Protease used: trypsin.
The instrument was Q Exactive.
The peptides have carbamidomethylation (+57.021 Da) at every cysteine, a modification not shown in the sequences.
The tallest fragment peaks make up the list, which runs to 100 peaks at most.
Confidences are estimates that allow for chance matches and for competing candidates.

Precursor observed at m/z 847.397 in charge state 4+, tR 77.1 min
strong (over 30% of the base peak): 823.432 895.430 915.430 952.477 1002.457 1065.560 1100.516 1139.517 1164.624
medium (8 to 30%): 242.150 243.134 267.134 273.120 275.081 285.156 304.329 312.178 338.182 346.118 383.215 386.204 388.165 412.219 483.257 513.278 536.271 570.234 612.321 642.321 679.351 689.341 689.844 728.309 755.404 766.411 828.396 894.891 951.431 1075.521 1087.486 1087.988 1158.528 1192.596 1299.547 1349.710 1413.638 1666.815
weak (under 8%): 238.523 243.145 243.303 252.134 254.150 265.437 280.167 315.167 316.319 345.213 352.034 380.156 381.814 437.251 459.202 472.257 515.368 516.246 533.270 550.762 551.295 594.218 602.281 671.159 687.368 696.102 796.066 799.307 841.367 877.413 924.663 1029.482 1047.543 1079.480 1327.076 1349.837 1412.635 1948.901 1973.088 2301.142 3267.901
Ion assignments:
mz,ion
1100.516,b10
1139.517,y10
915.430,b8
1002.457,y9
755.404,b7
642.321,b6
1299.547,y11
273.120,int NSA
612.321,y5
1087.988,y19++ isotope
383.215,y3
951.431,y16++
513.278,b5
346.118,int CNA
312.178,y2
828.396,y7
386.204,int AINS
1413.638,y12 isotope
894.891,y15++
1087.486,y19++
388.165,int LCN
459.202,int LCNA
1412.635,y12
315.167,int INS
550.762,b10++
1029.482,b9
Assignment: GNNKVELCNAINSALFNDLCHSSSEQTAHR
Confidence: 0.99
Alternatives: n/a
Theoretical neutral mass: 3385.5528 Da
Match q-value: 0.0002
Observed mass: 3385.559 Da
Order not shown by the fragments: G1-V5, N12-A14, F16-D18, S24-E25, Q26-T27, H29-R30